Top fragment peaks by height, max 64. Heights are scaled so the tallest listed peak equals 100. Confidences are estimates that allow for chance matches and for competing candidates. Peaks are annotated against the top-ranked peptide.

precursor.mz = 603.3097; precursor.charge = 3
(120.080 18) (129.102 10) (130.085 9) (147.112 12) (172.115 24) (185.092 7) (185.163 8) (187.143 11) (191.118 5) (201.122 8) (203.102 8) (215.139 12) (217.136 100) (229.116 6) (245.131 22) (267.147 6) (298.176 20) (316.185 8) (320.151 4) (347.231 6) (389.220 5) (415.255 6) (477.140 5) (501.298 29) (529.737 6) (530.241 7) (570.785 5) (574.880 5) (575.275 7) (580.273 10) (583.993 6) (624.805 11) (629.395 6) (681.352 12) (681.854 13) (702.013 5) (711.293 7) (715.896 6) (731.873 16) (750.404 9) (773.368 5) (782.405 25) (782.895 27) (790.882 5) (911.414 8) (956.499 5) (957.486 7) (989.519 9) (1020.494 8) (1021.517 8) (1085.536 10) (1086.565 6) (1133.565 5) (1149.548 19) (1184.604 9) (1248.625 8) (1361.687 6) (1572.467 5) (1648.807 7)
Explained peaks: y1 = 147.112; y3 = 347.231; y5 = 501.298; y6 = 629.395; y9 = 1020.494; y10 = 1149.548; y10++ = 575.275; y11 = 1248.625; y11++ = 624.805; y12 = 1361.687; y12++ = 681.352; y13++ = 731.873; y14++ = 782.405; b2 = 245.131; y1-H2O = 129.102; y1-NH3 = 130.085; y9-CH4SO = 956.499; y11-CH4SO = 1184.604; y14-CH4SO++ = 750.404; a2 = 217.136; int(TT-H2O) = 185.092; int(LT-CO) = 187.143; int(SL) = 201.122; int(TT) = 203.102; int(LT) = 215.139; int(VE) = 229.116; int(LTT-H2O) = 298.176; int(LTT) = 316.185; int(TTLV) = 415.255; y12++ isotope = 681.854
Suggested sequence: MLTTLVEDEM[Oxidation]KPGSLK - 99%
Modifications: oxidation on M10; Elemental formula: C77H134N18O27S2; Theoretical neutral mass: 1806.9107 Da; Error: -1.9 ppm; Matched intensity: 65%; Bond coverage: 10 of 15; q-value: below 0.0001; Protein match: 26S proteasome non-ATPase regulatory subunit 2 (rpn-1, Q9GZH5); Protein's organism: Caenorhabditis elegans; Neutral mass: 1806.907 Da; Residues whose order the peaks leave open: M1-L2, D8-M10, P12-G13, S14-L15

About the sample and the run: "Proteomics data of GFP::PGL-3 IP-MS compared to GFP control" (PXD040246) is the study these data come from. Material from Caenorhabditis elegans was analysed. Protease used: trypsin. MS instrument: Orbitrap Exploris 480 | fragmentation: HCD.